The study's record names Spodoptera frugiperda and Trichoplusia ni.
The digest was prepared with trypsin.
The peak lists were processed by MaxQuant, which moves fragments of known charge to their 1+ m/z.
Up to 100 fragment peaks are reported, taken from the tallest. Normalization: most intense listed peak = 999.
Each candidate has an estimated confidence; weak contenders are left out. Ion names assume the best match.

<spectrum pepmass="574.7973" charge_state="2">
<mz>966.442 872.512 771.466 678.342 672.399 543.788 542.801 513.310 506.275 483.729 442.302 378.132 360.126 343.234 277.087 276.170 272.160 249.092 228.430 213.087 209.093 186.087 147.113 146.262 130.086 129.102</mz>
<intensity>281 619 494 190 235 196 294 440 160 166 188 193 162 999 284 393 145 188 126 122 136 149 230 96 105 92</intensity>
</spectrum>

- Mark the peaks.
  147.113 (y1) | 343.234 (y3) | 442.302 (y4) | 672.399 (y6) | 771.466 (y7) | 872.512 (y8) | 277.087 (b2) | 378.132 (b3) | 129.102 (y1-H2O) | 130.086 (y1-NH3) | 213.087 (b2-CH4SO) | 360.126 (b3-H2O) | 249.092 (a2) | 542.801 (prec-CH4SO++)

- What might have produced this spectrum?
  M(+15.99)ETVTEVPVK, 0.99

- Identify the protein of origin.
  Uncharacterized protein F21D5.5 (LOC113498499, A0A7E5W143, Trichoplusia ni), residues 137 to 146.

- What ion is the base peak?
  That's y3 at m/z 343.234, in other words the last 3 residues (PVK), charge 1+.

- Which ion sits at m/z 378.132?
  m/z 378.132 is assigned as b3, that is, the first 3 residues (MET), charge 1+.

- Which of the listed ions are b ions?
  b2 and b3.